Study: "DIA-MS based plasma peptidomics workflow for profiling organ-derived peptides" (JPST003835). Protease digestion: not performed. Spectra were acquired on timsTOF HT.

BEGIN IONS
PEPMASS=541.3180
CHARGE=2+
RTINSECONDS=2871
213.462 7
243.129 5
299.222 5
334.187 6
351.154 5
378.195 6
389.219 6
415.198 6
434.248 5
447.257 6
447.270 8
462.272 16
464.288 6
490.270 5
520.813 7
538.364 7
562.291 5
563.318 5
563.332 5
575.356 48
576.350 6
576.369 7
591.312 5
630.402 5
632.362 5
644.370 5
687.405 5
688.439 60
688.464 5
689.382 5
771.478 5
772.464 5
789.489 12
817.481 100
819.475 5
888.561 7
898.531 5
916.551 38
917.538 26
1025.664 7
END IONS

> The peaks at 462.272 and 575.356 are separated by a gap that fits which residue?
The observed gap, 113.084, agrees with the residue mass of leucine or isoleucine (L/I), 113.084.

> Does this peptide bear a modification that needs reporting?
No, there is none to report.

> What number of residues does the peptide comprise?
9 residues in total.

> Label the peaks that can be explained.
b7: 817.48
b6: 688.44
b5: 575.36
b8: 916.55
b4: 462.27
a7: 789.49
a8: 888.56

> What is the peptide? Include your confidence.
- KGYLLLEVF	very high